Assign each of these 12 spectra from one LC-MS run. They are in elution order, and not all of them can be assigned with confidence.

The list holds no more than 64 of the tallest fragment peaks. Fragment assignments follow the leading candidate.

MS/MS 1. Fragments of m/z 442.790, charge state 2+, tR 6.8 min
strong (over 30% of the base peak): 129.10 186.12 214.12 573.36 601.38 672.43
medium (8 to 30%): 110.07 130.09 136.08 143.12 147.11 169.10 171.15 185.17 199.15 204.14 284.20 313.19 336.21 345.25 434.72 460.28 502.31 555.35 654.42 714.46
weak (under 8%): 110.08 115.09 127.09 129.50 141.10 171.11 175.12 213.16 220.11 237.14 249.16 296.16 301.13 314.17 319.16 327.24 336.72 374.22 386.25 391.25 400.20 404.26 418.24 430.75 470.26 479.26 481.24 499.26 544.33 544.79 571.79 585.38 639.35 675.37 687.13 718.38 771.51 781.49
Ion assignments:
m/z 143.12: a2
m/z 171.11: b2
m/z 175.12: y1
m/z 284.20: b3
m/z 374.22: y3
m/z 502.31: y4
m/z 601.38: y5
m/z 714.46: y6
Candidate: GLIVKQAR
Probability correct: 0.70
Other possibilities: none close

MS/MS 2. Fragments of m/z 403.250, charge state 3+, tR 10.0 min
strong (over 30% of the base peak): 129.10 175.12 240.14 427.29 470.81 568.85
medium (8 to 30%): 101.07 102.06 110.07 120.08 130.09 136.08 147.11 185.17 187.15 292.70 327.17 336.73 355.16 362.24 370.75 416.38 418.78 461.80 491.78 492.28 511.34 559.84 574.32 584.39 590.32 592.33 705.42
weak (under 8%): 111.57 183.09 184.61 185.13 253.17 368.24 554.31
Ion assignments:
m/z 175.12: y1
m/z 185.13: int. AL
m/z 292.70: y5++
m/z 327.17: a4
m/z 355.16: b4
m/z 362.24: y6-NH3++
m/z 370.75: y6++
m/z 418.78: y7-NH3++
m/z 427.29: y7++
m/z 461.80: y8++
m/z 511.34: y9++
m/z 559.84: y10-H2O++
m/z 568.85: y10++
m/z 584.39: y5
Candidate: ADVS[Dehydrated]LRPALKR
Probability correct: 0.80
Other possibilities: none close

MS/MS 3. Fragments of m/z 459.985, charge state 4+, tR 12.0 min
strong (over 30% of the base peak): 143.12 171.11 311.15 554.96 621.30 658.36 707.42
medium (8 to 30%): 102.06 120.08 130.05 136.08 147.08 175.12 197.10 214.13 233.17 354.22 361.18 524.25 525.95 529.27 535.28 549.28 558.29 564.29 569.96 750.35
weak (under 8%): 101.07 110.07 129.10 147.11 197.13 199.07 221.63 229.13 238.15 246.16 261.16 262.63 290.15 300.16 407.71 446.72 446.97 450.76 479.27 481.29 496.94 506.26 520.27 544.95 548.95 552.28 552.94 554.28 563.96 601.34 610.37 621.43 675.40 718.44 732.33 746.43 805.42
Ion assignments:
m/z 102.06: imm E
m/z 110.07: imm H
m/z 120.08: imm F
m/z 175.12: y1
m/z 229.13: y4++
m/z 233.17: a2
m/z 246.16: y2
m/z 261.16: b2
m/z 407.71: y7++
m/z 529.27: b5
m/z 554.28: y10++
Candidate: LFNPGAEVGHLEDNPAR via the M+1 peak
Probability correct: 0.55
Other possibilities: none close

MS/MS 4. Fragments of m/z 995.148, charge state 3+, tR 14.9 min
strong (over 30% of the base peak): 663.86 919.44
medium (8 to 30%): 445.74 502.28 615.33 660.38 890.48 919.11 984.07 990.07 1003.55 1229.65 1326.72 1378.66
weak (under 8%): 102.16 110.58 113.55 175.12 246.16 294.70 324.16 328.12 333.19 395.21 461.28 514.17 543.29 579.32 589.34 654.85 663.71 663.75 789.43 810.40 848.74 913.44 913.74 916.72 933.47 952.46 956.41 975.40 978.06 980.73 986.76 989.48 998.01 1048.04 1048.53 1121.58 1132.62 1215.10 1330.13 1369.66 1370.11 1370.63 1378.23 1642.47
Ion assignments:
m/z 175.12: y1
m/z 246.16: y2
m/z 543.29: y5
m/z 919.44: y26+++
m/z 989.48: p-NH3+++
m/z 998.01: y19++
m/z 1048.53: y20++
m/z 1215.10: y23++
m/z 1330.13: y25++
m/z 1369.66: y26-H2O++
m/z 1378.66: y26++
Candidate: AGVPDDGEFTKAQN[Deamidated]APTRTEPAGEPAEAR
Probability correct: 0.35
Other possibilities: AGVPDDGEFTKAQ[Deamidated]NAPTRTEPAGEPAEAR 0.20
These differ only in where the modification sits.

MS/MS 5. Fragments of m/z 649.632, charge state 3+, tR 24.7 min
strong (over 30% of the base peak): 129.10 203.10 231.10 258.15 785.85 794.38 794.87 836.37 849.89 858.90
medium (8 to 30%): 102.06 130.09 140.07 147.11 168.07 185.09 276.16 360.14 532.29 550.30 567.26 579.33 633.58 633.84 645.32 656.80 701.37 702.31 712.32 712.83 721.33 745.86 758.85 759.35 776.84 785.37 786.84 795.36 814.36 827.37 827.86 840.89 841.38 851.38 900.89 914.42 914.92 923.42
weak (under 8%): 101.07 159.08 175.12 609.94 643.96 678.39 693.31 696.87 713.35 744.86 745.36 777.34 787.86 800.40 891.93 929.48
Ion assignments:
m/z 101.07: imm Q
m/z 102.06: imm E
m/z 129.10: y1-H2O
m/z 130.09: y1-NH3
m/z 147.11: y1
m/z 203.10: a2
m/z 231.10: b2
m/z 258.15: y2-H2O
m/z 276.16: y2
m/z 360.14: b3
m/z 643.96: p-NH3+++
m/z 693.31: y12-H2O++
m/z 702.31: y12++
m/z 712.32: b7-NH3
m/z 758.85: y13++
m/z 759.35: y13++ M+1
m/z 785.37: y14-H2O++
m/z 785.85: y14-NH3++
m/z 794.38: y14++
m/z 827.37: b15-H2O++
m/z 827.86: b15-NH3++
m/z 836.37: b15++
m/z 849.89: y15-H2O++
m/z 858.90: y15++
m/z 900.89: b16++
m/z 914.42: y16-H2O++
m/z 914.92: y16-H2O++ M+1
m/z 923.42: y16++
Candidate: TEEAIANLAKQYEGDEK with a calcium ion in place of two protons (+37.947 Da); the site is not settled
Probability correct: 0.40
Other possibilities: none close

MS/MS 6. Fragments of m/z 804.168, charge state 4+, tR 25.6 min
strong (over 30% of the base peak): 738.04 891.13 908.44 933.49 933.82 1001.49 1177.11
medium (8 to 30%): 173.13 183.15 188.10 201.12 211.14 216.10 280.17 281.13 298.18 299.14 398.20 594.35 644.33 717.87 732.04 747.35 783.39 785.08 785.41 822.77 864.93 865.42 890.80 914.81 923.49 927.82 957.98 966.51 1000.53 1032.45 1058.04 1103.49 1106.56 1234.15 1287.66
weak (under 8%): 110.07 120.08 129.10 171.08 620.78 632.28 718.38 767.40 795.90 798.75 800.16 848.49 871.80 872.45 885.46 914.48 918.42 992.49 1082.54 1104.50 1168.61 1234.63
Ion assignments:
m/z 110.07: imm H
m/z 120.08: imm F
m/z 188.10: a2
m/z 216.10: b2
m/z 299.14: b3-H2O
m/z 398.20: b4-H2O
m/z 620.78: y11++
m/z 632.28: y5-H2O
m/z 718.38: b14++
m/z 747.35: y6
m/z 785.08: b24+++
m/z 785.41: b24+++ M+1
m/z 822.77: y23+++
m/z 871.80: y24+++
m/z 890.80: y25+++
m/z 891.13: y25+++ M+1
m/z 914.48: y26+++
m/z 918.42: y8
m/z 933.49: y27+++
m/z 933.82: y27+++ M+1
m/z 966.51: y28+++
m/z 1032.45: y9
m/z 1103.49: y10
m/z 1168.61: b24-NH3++
m/z 1177.11: b24++
m/z 1234.15: b25++
Candidate: NTTVGAGFLPAHLRPIAGSLHANGNPW[Oxidation]SGER
Probability correct: 0.35
Other possibilities: none close

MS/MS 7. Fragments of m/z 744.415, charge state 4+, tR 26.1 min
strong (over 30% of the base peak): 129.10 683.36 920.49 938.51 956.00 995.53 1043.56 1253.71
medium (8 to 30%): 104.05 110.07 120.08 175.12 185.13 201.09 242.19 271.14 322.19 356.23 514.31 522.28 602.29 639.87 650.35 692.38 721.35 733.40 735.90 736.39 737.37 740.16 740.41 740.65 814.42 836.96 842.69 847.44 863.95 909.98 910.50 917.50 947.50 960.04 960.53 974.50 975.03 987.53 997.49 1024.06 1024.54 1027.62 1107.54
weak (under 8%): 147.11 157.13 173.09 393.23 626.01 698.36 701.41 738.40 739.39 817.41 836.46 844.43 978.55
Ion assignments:
m/z 104.05: imm M
m/z 120.08: imm F
m/z 175.12: y1
m/z 322.19: y2
m/z 356.23: b7++
m/z 740.41: b15-H2O++
m/z 910.50: y15++
m/z 920.49: y7
m/z 1024.54: y17++
m/z 1253.71: b13
Candidate: KGLNGKIGGTLDVLMQSVEILQEEVFR via the M+1 peak
Probability correct: 0.55
Other possibilities: none close

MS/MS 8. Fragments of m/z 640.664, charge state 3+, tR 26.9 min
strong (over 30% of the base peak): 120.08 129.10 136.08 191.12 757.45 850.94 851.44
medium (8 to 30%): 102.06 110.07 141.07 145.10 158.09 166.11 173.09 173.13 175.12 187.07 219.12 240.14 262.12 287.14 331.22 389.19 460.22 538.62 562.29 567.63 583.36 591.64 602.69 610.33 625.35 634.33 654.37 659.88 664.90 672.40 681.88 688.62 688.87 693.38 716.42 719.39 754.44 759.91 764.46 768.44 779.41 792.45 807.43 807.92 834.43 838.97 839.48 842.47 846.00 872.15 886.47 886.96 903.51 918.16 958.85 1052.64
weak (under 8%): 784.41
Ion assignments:
m/z 110.07: imm H
m/z 120.08: imm F
m/z 158.09: y1-NH3
m/z 166.11: y2++
m/z 175.12: y1
m/z 191.12: a2
m/z 219.12: b2
m/z 331.22: y2
m/z 591.64: y16+++
m/z 693.38: y11++
m/z 779.41: y13++
m/z 807.92: y14++
m/z 851.44: y15++
m/z 886.96: y16++
Candidate: FASGGN[Deamidated]HAFLQLMVDRR
Probability correct: 0.50
Other possibilities: FASGGNHAFLQLMVDRR via the M+1 peak 0.15; FASGGNHAFLQ[Deamidated]LMVDRR 0.10

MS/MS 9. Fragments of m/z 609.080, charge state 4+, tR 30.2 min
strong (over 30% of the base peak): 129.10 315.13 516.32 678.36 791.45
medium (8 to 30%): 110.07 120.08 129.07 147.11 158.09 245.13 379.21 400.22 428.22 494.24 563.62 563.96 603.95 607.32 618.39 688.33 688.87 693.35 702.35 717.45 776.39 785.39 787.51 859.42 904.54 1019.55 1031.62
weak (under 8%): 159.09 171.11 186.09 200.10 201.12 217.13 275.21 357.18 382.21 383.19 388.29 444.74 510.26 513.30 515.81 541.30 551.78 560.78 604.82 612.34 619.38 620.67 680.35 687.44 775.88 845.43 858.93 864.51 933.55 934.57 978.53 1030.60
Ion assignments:
m/z 110.07: imm H
m/z 120.08: imm F
m/z 129.10: y1-H2O
m/z 147.11: y1
m/z 159.09: imm W
m/z 171.11: a2
m/z 275.21: y2
m/z 388.29: y3
m/z 551.78: b10-H2O++
m/z 560.78: b10++
m/z 604.82: p-NH3++++
m/z 618.39: y5
m/z 693.35: b12-H2O++
m/z 702.35: b12++
m/z 717.45: y6
m/z 776.39: b14-H2O++
m/z 785.39: b14++
m/z 858.93: b15++
m/z 864.51: y7
m/z 933.55: y8
m/z 1030.60: y9
Candidate: TPKLDELEHGPWPS[Dehydrated]FVTEIKK
Probability correct: 0.30
Other possibilities: none close

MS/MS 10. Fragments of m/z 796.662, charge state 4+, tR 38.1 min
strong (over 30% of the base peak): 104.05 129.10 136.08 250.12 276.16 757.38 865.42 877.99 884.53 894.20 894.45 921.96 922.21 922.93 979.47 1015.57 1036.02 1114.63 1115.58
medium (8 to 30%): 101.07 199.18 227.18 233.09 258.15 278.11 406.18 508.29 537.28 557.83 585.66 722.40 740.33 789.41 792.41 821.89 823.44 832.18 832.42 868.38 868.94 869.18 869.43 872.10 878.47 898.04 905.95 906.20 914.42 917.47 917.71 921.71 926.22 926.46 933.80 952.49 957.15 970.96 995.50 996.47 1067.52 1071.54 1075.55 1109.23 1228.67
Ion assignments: no ion series assigned
Candidate: none found

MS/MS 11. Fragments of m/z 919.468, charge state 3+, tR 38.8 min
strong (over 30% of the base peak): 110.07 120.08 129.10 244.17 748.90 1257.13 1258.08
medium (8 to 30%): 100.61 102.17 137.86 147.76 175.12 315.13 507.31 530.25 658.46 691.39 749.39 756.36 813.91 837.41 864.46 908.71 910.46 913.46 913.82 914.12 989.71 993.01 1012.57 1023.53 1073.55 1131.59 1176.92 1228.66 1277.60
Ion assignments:
m/z 110.07: imm H
m/z 120.08: imm F
m/z 129.10: y1-H2O
m/z 244.17: y2
m/z 749.39: b13++
m/z 756.36: y13++
m/z 813.91: b14++
m/z 910.46: b17-H2O++
m/z 913.46: p-H2O+++
m/z 993.01: b18++
m/z 1073.55: y9
m/z 1228.66: b11-NH3
m/z 1257.13: b22++
m/z 1258.08: y22++
Candidate: KLGQ[Deamidated]ELDLFSLHDEGPGFPFFHPK
Probability correct: 0.70
Other possibilities: KLGQELDLFSLHDEGPGFPFFHPK via the M+1 peak 0.05
The extra dalton could be deamidation or an isotope peak.

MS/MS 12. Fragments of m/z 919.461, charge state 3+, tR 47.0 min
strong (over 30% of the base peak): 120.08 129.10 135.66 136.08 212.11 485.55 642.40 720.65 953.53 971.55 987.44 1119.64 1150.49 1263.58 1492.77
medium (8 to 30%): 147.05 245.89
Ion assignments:
m/z 120.08: imm F
m/z 136.08: b3++
m/z 212.11: int. PN
m/z 642.40: y6
m/z 953.53: y9-H2O
m/z 971.55: y9
m/z 987.44: b9
m/z 1150.49: b10
m/z 1263.58: b11
m/z 1492.77: y13
Candidate: RGGQEGWTDYIPNYFSEIPGLISR via the M+1 peak
Probability correct: 0.90
Other possibilities: none close
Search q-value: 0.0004 | Protein match: 4-hydroxybutyrate coenzyme A transferase (DEACI_3471, A0A8S0X752) | Protein positions: 93-116

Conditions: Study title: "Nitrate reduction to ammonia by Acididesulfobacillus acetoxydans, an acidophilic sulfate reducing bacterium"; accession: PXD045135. Species sampled: Acididesulfobacillus acetoxydans. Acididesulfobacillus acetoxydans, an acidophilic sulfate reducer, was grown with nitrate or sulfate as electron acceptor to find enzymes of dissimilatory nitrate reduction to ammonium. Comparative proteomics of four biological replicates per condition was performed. Conditions of this sample: strain: DSM 29876; material: cells; medium: anoxic basal medium with glycerol and yeast extract; time: mid-exponential phase; treatment: sulfate as electron acceptor (20 mM sulfate). The digest was prepared with trypsin. Acquisition: HCD on Orbitrap Exploris 480.